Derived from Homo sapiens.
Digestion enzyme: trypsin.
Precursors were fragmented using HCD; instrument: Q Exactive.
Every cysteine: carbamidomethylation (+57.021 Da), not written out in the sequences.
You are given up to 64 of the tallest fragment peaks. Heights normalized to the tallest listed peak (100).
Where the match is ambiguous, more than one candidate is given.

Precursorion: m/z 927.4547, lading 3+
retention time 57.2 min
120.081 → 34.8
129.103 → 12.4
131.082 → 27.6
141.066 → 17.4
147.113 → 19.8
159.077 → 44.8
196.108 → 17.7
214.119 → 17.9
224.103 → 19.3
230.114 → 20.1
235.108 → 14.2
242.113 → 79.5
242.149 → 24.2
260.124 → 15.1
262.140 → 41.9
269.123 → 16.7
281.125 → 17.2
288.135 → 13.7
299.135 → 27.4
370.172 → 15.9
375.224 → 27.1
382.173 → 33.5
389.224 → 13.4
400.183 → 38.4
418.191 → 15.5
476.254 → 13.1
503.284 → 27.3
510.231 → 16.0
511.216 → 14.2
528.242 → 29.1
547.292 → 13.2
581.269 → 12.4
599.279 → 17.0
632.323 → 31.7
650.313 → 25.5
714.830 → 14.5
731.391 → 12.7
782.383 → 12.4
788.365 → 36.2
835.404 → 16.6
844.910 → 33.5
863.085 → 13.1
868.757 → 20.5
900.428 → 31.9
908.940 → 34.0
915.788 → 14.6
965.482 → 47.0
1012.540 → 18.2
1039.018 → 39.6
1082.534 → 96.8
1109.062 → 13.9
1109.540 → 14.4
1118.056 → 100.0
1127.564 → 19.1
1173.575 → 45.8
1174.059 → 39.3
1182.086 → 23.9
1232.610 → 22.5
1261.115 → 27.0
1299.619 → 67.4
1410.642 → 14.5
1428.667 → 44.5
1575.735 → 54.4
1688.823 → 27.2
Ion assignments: [(147.113, "y1"), (262.140, "y2"), (375.224, "y3"), (503.284, "y4"), (632.323, "y5"), (731.391, "y6"), (1012.540, "y8"), (1127.564, "y9"), (1299.619, "y11"), (650.313, "y11(2+)"), (1428.667, "y12"), (714.830, "y12(2+)"), (1575.735, "y13"), (788.365, "y13(2+)"), (1688.823, "y14"), (844.910, "y14(2+)"), (908.940, "y15(2+)"), (965.482, "y16(2+)"), (1039.018, "y17(2+)"), (1082.534, "y18(2+)"), (1118.056, "y19(2+)"), (1182.086, "y20(2+)"), (1232.610, "y21(2+)"), (1261.115, "y22(2+)"), (159.077, "b2"), (260.124, "b3"), (418.191, "b5"), (129.103, "y1-H2O"), (1410.642, "y12-H2O"), (900.428, "y15-NH3(2+)"), (1173.575, "y20-NH3(2+)"), (141.066, "b2-H2O"), (242.113, "b3-H2O"), (299.135, "b4-H2O"), (400.183, "b5-H2O"), (528.242, "b6-H2O"), (599.279, "b7-H2O"), (131.082, "a2"), (230.114, "internal TQ"), (235.108, "internal SF"), (242.149, "internal LQ"), (476.254, "internal SFLQ"), (120.081, "imm(F)")]
Peptide: GTTGTQASFLQLFEGDDH[Oxidation]KVEQLDK (75%)